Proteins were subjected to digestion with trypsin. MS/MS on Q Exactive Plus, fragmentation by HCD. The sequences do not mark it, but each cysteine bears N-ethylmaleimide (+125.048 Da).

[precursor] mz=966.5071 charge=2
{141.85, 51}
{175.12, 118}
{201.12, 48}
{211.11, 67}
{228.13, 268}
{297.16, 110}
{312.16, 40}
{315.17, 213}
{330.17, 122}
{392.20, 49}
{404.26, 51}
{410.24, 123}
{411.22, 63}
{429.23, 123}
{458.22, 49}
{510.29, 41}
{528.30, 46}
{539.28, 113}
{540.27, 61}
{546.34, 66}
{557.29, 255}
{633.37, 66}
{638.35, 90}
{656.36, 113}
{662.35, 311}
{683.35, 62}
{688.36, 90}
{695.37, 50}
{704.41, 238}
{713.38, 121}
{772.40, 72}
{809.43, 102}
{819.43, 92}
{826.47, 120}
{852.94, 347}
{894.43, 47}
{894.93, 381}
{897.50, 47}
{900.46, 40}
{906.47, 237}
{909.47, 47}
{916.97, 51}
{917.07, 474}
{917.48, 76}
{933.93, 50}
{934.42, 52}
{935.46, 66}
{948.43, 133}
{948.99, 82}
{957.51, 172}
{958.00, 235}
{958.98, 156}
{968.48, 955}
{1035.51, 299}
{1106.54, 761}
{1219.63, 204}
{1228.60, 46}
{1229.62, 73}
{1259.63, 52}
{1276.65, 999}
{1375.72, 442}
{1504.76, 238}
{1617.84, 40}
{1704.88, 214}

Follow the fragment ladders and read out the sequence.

In neutral form, the 2+ precursor at m/z 966.5071 has a mass of 1931.000 Da.

y series (read from the C-terminus; start 19.018, water plus a proton):
y ion 404.26: +385.24 = a gap that this step does not resolve
y ion 546.34: +142.08 = a gap consistent with A + A
y ion 633.37: +87.03 = S
y ion 704.41: +71.04 = A
y ion 819.43: +115.02 = D
y ion 906.47: +87.04 = S
y ion 1035.51: +129.04 = E
y ion 1106.54: +71.03 = A
y ion 1219.63: +113.09 = L/I
y ion 1276.65: +57.02 = G
y ion 1375.72: +99.07 = V
y ion 1504.76: +129.04 = E
y ion 1617.84: +113.08 = L/I
y ion 1704.88: +87.04 = S
From the last y ion up to MH+: 227.13 = a gap that may be A + R, or L/I + N, or Q + V (this step gives no order)

b ladder, starting at 1.007 for a proton, read from the N-terminus:
b2 228.13: +227.12 = a gap that may be A + R, or L/I + N, or Q + V (this step gives no order)
b3 315.17: +87.04 = S
b5 557.29: +242.12 = a gap that may be E + L/I, or K + N, or N + Q (this step gives no order)
b6 656.36: +99.07 = V
b7 713.38: +57.02 = G
b8 826.47: +113.09 = L/I
b9 897.50: +71.03 = A
b ion 1228.60: +331.10 = a gap that this step does not resolve

Reading, N- to C-terminus: (227.12 Da)SLEVGLAESDAS(142.08 Da)(385.24 Da) (unresolved stretches are given as masses). L stands for leucine or isoleucine, which have the same mass.

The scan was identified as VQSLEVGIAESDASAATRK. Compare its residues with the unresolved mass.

227.12: VQ, 227.127 by calculation
142.08: AA, 142.074 by calculation
385.24: TRK, 385.244 by calculation
Peptide mass: 1930.996 Da (calculated).

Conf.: confident
Annotated peaks:
internal SL: 201.12
b2-NH3: 211.11
b2: 228.13
b3-H2O: 297.16
internal SLE-H2O: 312.16
b3: 315.17
internal SLE: 330.17
y3: 404.26
b4-H2O: 410.24
b4-NH3: 411.22
internal SLEV: 429.23
internal QSLE: 458.22
b5-H2O: 539.28
b5-NH3: 540.27
y5: 546.34
b5: 557.29
y6: 633.37
b6-H2O: 638.35
b6: 656.36
y14(2+): 688.36
b7-H2O: 695.37
y7: 704.41
b7: 713.38
y16(2+): 809.43
y8: 819.43
b8: 826.47
y17(2+): 852.94
b9: 897.50
y9: 906.47
y18(2+): 916.97
y18(2+) iso1: 917.48
precursor-H2O(2+): 957.51
precursor-H2O(2+) iso1: 958.00
y10: 1035.51
y11: 1106.54
y12: 1219.63
b12: 1228.60
y13-NH3: 1259.63
y13: 1276.65
y14: 1375.72
y15: 1504.76
y16: 1617.84
y17: 1704.88